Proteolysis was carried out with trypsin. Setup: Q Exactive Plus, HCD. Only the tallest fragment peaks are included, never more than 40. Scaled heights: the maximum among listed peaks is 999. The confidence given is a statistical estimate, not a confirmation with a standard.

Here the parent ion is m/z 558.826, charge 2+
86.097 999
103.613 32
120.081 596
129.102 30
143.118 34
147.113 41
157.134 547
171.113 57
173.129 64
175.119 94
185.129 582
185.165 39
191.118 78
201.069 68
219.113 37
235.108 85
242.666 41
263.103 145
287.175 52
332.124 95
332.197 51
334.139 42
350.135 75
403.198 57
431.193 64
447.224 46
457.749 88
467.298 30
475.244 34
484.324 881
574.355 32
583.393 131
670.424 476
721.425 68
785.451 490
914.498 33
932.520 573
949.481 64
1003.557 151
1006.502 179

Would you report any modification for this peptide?
Negative.

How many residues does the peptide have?
Its length is 10 residues.

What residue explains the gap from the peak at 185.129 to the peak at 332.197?
The gap amounts to 147.068; the matching residue is phenylalanine (F) at residue mass 147.068.

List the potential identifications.
LAFDSVPVLR
Posterior probability: 99%

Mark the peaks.
86.097 (immonium L/I), 120.081 (immonium F), 157.134 (a2), 175.119 (y1), 185.129 (b2), 191.118 (int. AF-CO), 219.113 (int. AF), 235.108 (int. FD-CO), 263.103 (int. FD), 332.124 (int. FDS-H2O), 332.197 (b3), 334.139 (int. AFD), 350.135 (int. FDS), 447.224 (b4), 467.298 (y4-NH3), 484.324 (y4), 583.393 (y5), 670.424 (y6), 785.451 (y7), 932.520 (y8), 1003.557 (y9)

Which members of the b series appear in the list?
b2, b3 and b4.

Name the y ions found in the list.
y1, y4, y5, y6, y7, y8 and y9.

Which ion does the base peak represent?
The ion immonium L/I accounts for m/z 86.097: the immonium ion of leucine or isoleucine.